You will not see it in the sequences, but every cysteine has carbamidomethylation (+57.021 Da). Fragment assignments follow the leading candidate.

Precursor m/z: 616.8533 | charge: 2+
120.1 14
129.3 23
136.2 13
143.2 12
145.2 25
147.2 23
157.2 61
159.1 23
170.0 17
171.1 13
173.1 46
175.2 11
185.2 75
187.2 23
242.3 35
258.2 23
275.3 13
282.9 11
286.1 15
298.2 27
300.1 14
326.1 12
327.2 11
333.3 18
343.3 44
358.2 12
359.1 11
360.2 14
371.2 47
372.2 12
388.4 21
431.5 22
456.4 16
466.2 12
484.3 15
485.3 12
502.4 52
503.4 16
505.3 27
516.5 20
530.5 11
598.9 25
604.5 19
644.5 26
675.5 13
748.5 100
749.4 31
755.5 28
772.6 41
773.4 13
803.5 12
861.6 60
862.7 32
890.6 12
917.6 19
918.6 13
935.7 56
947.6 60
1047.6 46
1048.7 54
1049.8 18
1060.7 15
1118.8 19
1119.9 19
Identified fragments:
  129.3 y1-H2O+
  136.2 Y immonium
  147.2 y1+
  157.2 a2+
  185.2 b2+
  275.3 y3+
  388.4 y4+
  516.5 y5+
  644.5 y6+
  755.5 y7-NH3+
  772.6 y7+
  773.4 y7+ isotope
  935.7 y8+
  1048.7 y9+
  1049.8 y9+ isotope
  1119.9 y10+
Rank 1: LALYQQQLGAK [0.99]
Elemental formula: C56H93N15O16
Calculated monoisotopic mass: 1231.6925 Da
Precursor mass error: -0.3 ppm
Matched intensity: 30%
Bonds covered: 9 of 10
Precursor neutral mass: 1231.692 Da

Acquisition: The digest was prepared with trypsin. The fragments were produced by HCD. Fragments were measured at unit resolution, so match them within 0.5 m/z.